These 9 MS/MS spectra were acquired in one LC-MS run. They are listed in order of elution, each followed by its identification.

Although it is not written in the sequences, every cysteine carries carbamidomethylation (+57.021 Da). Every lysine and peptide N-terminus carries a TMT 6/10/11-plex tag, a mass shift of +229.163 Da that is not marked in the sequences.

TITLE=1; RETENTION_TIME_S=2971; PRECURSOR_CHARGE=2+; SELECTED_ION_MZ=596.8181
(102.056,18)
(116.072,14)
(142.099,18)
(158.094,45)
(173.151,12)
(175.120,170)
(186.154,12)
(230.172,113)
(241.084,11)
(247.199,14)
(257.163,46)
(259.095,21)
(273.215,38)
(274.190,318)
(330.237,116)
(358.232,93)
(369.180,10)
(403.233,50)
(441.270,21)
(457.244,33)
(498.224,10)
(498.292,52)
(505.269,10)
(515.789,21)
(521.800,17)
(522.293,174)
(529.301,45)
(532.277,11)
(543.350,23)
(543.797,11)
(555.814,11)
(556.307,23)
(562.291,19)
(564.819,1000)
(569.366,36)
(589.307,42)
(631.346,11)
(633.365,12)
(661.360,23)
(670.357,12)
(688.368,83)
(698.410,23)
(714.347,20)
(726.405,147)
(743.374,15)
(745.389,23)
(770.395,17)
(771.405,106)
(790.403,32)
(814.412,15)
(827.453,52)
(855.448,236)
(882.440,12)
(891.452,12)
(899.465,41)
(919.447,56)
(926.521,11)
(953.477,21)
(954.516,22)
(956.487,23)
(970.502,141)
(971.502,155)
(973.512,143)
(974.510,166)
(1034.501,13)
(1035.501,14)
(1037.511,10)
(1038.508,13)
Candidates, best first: {"QM(+15.99)GVEEVR": 0.99}
Fragment matches:
ion	m/z
y1	175.120
y2	274.190
y3	403.233
y4	532.277
y5	631.346
y6	688.368
b1	358.232
b2	505.269
b3	562.291
b4	661.360
b5	790.403
b6	919.447
y1-NH3	158.094
y2-NH3	257.163
y6-H2O	670.357
y7-CH4SO	771.405
b2-CH4SO	441.270
b3-CH4SO	498.292
b5-CH4SO	726.405
b6-CH4SO	855.448
b7-CH4SO	954.516
a1	330.237
a4	633.365
a6	891.452
precursor-CH4SO^2+	564.819
Imm-E	102.056
intact tag	230.172

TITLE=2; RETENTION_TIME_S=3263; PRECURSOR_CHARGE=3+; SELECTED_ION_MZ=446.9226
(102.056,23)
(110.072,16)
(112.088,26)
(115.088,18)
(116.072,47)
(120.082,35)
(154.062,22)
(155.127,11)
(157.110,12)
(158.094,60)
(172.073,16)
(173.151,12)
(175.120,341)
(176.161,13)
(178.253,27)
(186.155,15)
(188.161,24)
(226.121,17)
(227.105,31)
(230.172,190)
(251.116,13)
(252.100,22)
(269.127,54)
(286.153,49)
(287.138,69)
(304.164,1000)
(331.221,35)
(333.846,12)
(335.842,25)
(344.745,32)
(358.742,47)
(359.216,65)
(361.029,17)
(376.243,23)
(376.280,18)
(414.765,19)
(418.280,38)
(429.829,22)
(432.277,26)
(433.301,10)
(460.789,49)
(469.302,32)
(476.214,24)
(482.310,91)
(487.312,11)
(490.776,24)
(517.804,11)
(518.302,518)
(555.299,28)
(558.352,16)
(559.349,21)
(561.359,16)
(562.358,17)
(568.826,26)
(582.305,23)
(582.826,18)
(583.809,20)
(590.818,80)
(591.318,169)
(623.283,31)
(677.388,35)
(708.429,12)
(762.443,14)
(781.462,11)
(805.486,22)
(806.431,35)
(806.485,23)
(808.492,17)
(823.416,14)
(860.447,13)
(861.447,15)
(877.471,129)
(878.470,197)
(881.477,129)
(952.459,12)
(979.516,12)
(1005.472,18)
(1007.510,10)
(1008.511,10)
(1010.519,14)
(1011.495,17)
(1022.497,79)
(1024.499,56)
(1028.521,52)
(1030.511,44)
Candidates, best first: {"EKFGDER": 0.99}
Fragment matches:
ion	m/z
y1	175.120
y2	304.164
y4	476.214
y5	623.283
y6^2+	490.776
b1	359.216
b2^2+	358.742
b3^2+	432.277
b4^2+	460.789
b5^2+	518.302
b6^2+	582.826
y1-H2O	157.110
y1-NH3	158.094
y2-H2O	286.153
y2-NH3	287.138
a1	331.221
int. KFG	562.358
int. KFGD	677.388
Imm-E	102.056
Imm-R-NH3	112.088
Imm-F	120.082
intact tag	230.172

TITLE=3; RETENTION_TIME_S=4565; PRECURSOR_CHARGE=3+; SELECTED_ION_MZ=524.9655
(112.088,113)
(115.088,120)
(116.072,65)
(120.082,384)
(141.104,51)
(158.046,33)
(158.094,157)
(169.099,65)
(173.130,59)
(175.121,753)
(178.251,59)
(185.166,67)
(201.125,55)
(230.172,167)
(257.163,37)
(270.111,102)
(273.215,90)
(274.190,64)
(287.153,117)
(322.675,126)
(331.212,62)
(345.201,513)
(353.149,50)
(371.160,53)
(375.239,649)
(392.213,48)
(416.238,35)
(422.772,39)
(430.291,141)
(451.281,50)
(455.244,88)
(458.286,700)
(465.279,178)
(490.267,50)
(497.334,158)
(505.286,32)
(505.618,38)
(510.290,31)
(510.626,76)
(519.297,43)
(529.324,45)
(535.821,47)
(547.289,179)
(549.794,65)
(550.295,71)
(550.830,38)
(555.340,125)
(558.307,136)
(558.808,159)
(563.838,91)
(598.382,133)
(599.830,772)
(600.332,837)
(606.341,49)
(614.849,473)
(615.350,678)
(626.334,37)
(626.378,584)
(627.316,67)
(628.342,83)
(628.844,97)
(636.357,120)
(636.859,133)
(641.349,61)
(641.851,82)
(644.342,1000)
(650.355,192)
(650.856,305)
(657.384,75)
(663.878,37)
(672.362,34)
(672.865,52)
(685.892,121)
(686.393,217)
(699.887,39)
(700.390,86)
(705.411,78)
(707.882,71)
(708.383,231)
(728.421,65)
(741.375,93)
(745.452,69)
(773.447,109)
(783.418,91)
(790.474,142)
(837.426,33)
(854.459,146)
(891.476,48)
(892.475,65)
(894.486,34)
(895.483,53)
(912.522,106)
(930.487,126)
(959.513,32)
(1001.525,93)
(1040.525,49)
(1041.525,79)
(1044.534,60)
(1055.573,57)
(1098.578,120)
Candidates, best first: {"DLPAFRPGDTVR": 0.99}
Fragment matches:
ion	m/z
y1	175.121
y2	274.190
y3	375.239
y4	490.267
y5	547.289
y6	644.342
y6^2+	322.675
y10^2+	558.307
y11^2+	614.849
b1	345.201
b2	458.286
b3	555.340
b4	626.378
b5	773.447
b6^2+	465.279
b9^2+	599.830
b10^2+	650.355
b11^2+	699.887
y1-NH3	158.094
y2-NH3	257.163
y6-H2O	626.334
y6-NH3	627.316
y7-NH3	783.418
y7-NH3^2+	392.213
y8-NH3	930.487
y9-NH3	1001.525
y10-NH3	1098.578
y10-NH3^2+	549.794
y11-NH3^2+	606.341
b6-NH3	912.522
b10-H2O^2+	641.349
a2	430.291
a4	598.382
a5	745.452
int. PA-CO	141.104
int. PA	169.099
int. TV-CO	173.130
int. TV	201.125
int. PGD	270.111
int. PGDT	371.160
Imm-R-NH3	112.088
Imm-F	120.082
intact tag	230.172
y10-NH3^2+ iso1	550.295
y10^2+ iso1	558.808
b9^2+ iso1	600.332
y11^2+ iso1	615.350
b10-H2O^2+ iso1	641.851
b10^2+ iso1	650.856
Looks chimeric with: DALQAFR/2 at m/z 525.31, with b2 416.238, b3 529.324, b4 657.384, y6 705.411, b5 728.421

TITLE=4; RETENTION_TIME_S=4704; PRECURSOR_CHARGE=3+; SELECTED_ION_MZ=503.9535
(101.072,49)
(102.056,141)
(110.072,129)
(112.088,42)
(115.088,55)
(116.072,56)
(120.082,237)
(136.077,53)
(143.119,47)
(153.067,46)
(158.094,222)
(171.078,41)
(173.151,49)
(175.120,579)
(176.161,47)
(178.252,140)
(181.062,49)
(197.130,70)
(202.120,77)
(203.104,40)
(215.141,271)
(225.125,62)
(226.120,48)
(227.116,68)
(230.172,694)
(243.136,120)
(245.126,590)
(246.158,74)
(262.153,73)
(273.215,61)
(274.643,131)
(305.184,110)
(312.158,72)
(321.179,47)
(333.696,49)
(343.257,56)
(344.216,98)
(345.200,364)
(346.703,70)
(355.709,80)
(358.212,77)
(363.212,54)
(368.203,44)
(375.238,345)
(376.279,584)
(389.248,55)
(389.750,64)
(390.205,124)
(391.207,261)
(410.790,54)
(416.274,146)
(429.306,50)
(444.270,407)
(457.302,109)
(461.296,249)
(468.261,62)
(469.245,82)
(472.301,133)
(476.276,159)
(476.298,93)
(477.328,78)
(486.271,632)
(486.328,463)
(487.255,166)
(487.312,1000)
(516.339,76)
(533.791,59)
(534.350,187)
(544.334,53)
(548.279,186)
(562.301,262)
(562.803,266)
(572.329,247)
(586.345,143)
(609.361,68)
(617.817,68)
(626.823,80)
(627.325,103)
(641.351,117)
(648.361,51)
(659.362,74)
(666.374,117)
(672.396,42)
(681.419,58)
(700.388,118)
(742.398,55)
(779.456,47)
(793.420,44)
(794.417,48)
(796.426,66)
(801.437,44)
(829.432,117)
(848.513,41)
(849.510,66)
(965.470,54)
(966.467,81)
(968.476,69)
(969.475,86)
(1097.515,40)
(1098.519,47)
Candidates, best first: {"NLENEFGTK": 0.90}
Fragment matches:
ion	m/z
y1	376.279
y2	477.328
y3	534.350
y4	681.419
b1	344.216
b2	457.302
b3	586.345
b4	700.388
b5	829.432
y3-H2O	516.339
a2	429.306
a4	672.396
a5	801.437
Imm-E	102.056
Imm-F	120.082
intact tag	230.172

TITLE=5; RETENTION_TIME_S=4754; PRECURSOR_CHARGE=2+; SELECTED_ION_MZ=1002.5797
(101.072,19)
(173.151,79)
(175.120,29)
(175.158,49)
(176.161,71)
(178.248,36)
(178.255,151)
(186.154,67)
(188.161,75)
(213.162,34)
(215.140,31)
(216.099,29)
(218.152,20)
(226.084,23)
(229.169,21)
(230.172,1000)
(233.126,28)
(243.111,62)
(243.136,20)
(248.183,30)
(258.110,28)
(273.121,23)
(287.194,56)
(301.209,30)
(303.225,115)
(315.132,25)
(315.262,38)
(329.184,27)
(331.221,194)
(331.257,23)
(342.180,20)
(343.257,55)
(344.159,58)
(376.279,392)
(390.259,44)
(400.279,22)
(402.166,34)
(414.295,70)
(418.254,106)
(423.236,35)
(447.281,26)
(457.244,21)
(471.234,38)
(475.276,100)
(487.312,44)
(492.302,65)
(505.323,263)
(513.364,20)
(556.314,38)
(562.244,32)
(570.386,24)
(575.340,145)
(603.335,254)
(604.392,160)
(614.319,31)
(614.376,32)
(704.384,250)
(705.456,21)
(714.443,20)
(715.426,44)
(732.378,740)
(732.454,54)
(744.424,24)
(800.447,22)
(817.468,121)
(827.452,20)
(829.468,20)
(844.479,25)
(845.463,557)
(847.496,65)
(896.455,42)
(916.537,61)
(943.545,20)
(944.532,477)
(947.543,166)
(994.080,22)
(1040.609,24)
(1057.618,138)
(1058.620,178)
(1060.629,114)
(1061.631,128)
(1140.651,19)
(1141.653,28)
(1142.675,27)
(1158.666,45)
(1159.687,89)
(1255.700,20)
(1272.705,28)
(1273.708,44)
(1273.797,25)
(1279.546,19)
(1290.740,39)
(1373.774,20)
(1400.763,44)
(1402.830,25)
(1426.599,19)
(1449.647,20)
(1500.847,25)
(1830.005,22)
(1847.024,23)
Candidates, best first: {"TSGQEIVITNQVEK": 0.99}
Fragment matches:
ion	m/z
y1	376.279
y2	505.323
y3	604.392
y4	732.454
y6	947.543
y7	1060.629
y8	1159.687
b1	331.221
b2	418.254
b3	475.276
b4	603.335
b5	732.378
b6	845.463
b7	944.532
b8	1057.618
b9	1158.666
b10	1272.705
b11	1400.763
y2-H2O	487.312
y4-H2O	714.443
y4-NH3	715.426
y5-NH3	829.468
y8-NH3	1142.675
b6-H2O	827.452
b9-H2O	1140.651
a1	303.225
a2	390.259
a3	447.281
a4	575.340
a5	704.384
a6	817.468
a7	916.537
int. IV	213.162
int. IT	215.140
int. TN	216.099
int. NQ	243.111
int. EI	243.136
int. QE	258.110
int. SGQ	273.121
int. GQE	315.132
int. ITN	329.184
int. NQV	342.180
int. TNQ	344.159
int. SGQE	402.166
int. ITNQ	457.244
Imm-Q	101.072
intact tag	230.172
b8 iso1	1058.620
y7 iso1	1061.631

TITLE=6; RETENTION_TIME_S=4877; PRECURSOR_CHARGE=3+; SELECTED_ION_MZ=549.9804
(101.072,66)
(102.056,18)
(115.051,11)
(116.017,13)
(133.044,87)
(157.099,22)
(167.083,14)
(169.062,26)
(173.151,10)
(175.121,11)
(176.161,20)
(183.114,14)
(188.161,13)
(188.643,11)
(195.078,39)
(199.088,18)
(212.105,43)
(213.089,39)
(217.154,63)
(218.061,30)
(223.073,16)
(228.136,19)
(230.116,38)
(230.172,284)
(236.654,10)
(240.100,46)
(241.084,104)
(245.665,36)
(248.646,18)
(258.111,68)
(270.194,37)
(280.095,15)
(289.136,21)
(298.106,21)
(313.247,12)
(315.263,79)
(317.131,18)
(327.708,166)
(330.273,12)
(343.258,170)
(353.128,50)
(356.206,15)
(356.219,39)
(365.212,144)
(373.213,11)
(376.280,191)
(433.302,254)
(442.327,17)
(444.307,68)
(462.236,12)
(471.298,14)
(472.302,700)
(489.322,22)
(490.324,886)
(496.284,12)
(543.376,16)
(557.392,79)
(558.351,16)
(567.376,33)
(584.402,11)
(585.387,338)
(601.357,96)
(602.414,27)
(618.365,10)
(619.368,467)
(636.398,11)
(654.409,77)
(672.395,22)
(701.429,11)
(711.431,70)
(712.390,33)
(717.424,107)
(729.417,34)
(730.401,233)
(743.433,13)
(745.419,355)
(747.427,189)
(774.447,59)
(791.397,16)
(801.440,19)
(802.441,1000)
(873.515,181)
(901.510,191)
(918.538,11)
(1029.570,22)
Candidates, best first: {"IEICGVQEGGK": 0.99}
Fragment matches:
ion	m/z
y1	376.280
y1^2+	188.643
y2	433.302
y2^2+	217.154
y3	490.324
y3^2+	245.665
y4	619.368
y5	747.427
b1	343.258
b2	472.302
b3	585.387
b4	745.419
b5	802.441
b6	901.510
b7	1029.570
y4-H2O	601.357
y5-H2O	729.417
y5-NH3	730.401
y5-H2O^2+	365.212
b3-H2O	567.376
a1	315.263
a2	444.307
a3	557.392
a4	717.424
a5	774.447
a6	873.515
int. GG	115.051
int. GV	157.099
int. CG	218.061
int. VQ	228.136
int. QE-CO	230.116
int. QE-H2O	240.100
int. QE	258.111
int. CGV	317.131
Imm-Q	101.072
Imm-E	102.056
Imm-C(cam)	133.044
intact tag	230.172

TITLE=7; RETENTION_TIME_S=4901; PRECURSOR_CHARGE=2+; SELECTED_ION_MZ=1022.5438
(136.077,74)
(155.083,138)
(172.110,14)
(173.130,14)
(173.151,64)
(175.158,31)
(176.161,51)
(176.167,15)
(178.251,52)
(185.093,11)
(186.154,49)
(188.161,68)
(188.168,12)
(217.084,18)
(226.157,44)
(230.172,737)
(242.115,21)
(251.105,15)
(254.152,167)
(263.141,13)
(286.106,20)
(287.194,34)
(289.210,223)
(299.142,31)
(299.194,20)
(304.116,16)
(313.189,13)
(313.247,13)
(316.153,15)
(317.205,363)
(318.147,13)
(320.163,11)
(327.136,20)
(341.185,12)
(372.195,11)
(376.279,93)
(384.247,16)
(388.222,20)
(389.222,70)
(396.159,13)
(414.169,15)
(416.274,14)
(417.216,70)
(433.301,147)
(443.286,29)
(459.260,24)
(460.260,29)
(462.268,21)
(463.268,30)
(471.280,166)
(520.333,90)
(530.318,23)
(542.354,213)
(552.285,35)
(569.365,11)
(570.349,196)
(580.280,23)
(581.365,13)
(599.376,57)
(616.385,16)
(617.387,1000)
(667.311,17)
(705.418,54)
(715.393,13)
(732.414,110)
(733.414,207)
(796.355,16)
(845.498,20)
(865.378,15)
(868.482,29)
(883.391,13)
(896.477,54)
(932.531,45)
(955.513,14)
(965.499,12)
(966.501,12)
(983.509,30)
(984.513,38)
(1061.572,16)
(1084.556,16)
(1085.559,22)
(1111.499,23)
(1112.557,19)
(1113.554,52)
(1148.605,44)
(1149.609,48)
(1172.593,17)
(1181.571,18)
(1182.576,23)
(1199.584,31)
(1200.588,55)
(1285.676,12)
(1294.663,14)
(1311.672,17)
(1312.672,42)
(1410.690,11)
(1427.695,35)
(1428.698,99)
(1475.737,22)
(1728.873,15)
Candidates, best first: {"SPGVYYSESIDPSGK": 0.99}
Fragment matches:
ion	m/z
y1	376.279
y2	433.301
y3	520.333
y4	617.387
y5	732.414
y6	845.498
y7	932.531
y8	1061.572
y9	1148.605
y10	1311.672
b1	317.205
b3	471.280
b4	570.349
b5	733.414
b6	896.477
b7	983.509
b8	1112.557
b9	1199.584
b10	1312.672
b11	1427.695
y2-NH3	416.274
y4-H2O	599.376
b7-H2O	965.499
b9-H2O	1181.571
b10-H2O	1294.663
a1	289.210
a3	443.286
a4	542.354
a5	705.418
a6	868.482
a7	955.513
a8	1084.556
int. PG	155.083
int. PS	185.093
int. SE	217.084
int. PSG	242.115
int. YS	251.105
int. PGV	254.152
int. VY	263.141
int. SES-H2O	286.106
int. YY-CO	299.142
int. SES	304.116
int. SID	316.153
int. GVY	320.163
int. YY	327.136
int. YYS-H2O	396.159
int. YYS	414.169
int. PGVY	417.216
int. PGVYY	580.280
int. PGVYYS	667.311
Imm-Y	136.077
intact tag	230.172
b7-H2O iso1	966.501
a8 iso1	1085.559
y9 iso1	1149.609
b9-H2O iso1	1182.576

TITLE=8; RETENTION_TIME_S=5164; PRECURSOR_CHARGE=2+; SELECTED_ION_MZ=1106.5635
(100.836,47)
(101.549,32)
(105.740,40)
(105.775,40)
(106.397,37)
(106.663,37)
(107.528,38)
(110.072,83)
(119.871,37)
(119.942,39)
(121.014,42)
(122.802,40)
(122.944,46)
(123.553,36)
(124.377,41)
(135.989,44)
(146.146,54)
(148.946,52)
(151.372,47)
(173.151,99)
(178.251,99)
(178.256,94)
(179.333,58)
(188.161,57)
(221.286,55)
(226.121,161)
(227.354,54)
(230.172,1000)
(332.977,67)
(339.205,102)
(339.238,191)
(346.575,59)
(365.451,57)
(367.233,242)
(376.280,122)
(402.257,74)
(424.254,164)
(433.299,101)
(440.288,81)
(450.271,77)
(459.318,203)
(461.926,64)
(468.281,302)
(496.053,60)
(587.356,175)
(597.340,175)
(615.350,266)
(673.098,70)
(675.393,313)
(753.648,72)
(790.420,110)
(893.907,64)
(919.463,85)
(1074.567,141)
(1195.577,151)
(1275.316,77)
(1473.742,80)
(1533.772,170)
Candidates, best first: {"HTFPQIFEEDSEM(+15.99)K": 0.90}
Fragment matches:
ion	m/z
y1	376.280
b1	367.233
b2	468.281
b3	615.350
b10	1473.742
y2-CH4SO	459.318
y4-CH4SO	675.393
y5-CH4SO	790.420
y6-CH4SO	919.463
y8-CH4SO	1195.577
y11-CH4SO	1533.772
b2-H2O	450.271
b3-H2O	597.340
a1	339.238
a2	440.288
a3	587.356
precursor-CH4SO^2+	1074.567
int. PQI	339.205
Imm-H	110.072
intact tag	230.172

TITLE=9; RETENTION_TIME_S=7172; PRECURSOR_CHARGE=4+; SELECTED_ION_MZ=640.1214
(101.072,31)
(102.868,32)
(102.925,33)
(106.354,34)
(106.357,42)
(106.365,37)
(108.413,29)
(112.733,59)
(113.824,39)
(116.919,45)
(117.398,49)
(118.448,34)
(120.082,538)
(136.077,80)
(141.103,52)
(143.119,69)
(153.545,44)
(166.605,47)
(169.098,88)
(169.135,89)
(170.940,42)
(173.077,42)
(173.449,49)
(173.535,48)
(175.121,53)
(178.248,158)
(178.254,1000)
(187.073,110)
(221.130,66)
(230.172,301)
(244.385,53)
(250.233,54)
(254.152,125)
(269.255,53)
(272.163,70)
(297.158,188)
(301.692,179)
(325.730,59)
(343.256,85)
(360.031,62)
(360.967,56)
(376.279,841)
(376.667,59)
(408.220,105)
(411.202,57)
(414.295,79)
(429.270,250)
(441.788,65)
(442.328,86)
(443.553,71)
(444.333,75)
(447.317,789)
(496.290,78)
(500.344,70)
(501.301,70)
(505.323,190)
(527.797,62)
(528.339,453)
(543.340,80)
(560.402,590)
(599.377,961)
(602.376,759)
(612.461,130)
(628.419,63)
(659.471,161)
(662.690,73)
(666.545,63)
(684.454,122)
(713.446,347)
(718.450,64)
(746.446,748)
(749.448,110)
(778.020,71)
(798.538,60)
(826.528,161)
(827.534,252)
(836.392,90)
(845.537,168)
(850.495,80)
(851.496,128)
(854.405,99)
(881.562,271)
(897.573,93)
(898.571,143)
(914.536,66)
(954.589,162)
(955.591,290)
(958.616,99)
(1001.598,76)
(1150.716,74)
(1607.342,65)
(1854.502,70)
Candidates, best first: {"GAAVAFPAQNLDNTLGEVLAK": 0.99}
Fragment matches:
ion	m/z
y1	376.279
y2	447.317
y3	560.402
y4	659.471
y6	845.537
y7	958.616
b3	429.270
b4	528.339
b5	599.377
b6	746.446
b8	914.536
y6-H2O	827.534
a4	500.344
a6	718.450
int. PA-CO	141.103
int. PA	169.098
int. GE	187.073
int. TLG-H2O	254.152
int. TLG	272.163
int. PAQ	297.158
int. PAQN	411.202
Imm-Q	101.072
Imm-F	120.082
intact tag	230.172
Looks chimeric with: LAELGLAGITFPEK/3 at m/z 639.73, with b2 414.295, y2 505.323, b3 543.340, y3 602.376, b5 713.446, y4 749.448, b6 826.528, y5 850.495, b7 897.573, b8 954.589

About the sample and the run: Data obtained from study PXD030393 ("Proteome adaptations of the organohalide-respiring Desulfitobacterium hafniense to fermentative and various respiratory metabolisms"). Species sampled: Desulfitobacterium hafniense DCB-2. The sample: strain: DCB-2; material: cells; extract: OFF-Gel peptide fraction; fraction: 02. Protease: trypsin. Spectra were recorded on Orbitrap Fusion Lumos using HCD fragmentation.